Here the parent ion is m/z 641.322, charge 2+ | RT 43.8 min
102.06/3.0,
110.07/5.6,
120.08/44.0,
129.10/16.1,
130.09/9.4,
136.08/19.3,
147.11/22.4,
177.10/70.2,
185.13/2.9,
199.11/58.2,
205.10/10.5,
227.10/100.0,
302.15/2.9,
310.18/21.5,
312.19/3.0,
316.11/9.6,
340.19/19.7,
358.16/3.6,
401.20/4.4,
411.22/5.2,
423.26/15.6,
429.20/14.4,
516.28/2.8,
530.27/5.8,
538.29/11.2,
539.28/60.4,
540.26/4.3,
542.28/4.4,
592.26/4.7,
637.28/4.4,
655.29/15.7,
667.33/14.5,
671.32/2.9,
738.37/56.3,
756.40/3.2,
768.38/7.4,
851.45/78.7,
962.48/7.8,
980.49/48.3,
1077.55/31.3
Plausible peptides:
  GFPEIAEDLYK (confidence 0.99)
Molecular formula: C60H88N12O19; Theoretical neutral mass: 1280.6289 Da; Backbone bonds with an ion: 9 of 10; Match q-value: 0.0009; Organism: Pseudoramibacter alactolyticus; Precursor neutral mass: 1280.629 Da; Residues whose order the peaks leave open: G1-F2
Annotated peaks:
102.06/3.0 <imm E>,
110.07/5.6 <none>,
120.08/44.0 <imm F>,
129.10/16.1 <y1-H2O>,
130.09/9.4 <y1-NH3>,
136.08/19.3 <imm Y>,
147.11/22.4 <y1>,
177.10/70.2 <a2>,
185.13/2.9 <int(IA)>,
199.11/58.2 <int(PE-CO)>,
205.10/10.5 <b2>,
227.10/100.0 <int(PE)>,
302.15/2.9 <b3>,
310.18/21.5 <y2>,
312.19/3.0 <none>,
316.11/9.6 <int(AED)>,
340.19/19.7 <int(PEI)>,
358.16/3.6 <int(EDL)>,
401.20/4.4 <none>,
411.22/5.2 <int(PEIA)>,
423.26/15.6 <y3>,
429.20/14.4 <int(IAED)>,
516.28/2.8 <none>,
530.27/5.8 <y9-H2O^2>,
538.29/11.2 <y4>,
539.28/60.4 <y9^2>,
540.26/4.3 <int(PEIAE)>,
542.28/4.4 <none>,
592.26/4.7 <none>,
637.28/4.4 <none>,
655.29/15.7 <int(PEIAED)>,
667.33/14.5 <y5>,
671.32/2.9 <none>,
738.37/56.3 <y6>,
756.40/3.2 <none>,
768.38/7.4 <none>,
851.45/78.7 <y7>,
962.48/7.8 <y8-H2O>,
980.49/48.3 <y8>,
1077.55/31.3 <y9>

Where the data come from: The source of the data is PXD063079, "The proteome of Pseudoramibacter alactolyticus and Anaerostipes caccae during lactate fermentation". Species listed for the study: Anaerostipes caccae and Pseudoramibacter alactolyticus. Sample conditions: material: cells; time: mid-exponential phase. The proteins had been digested by trypsin. The instrument in this experiment was Q Exactive; ions were fragmented by HCD.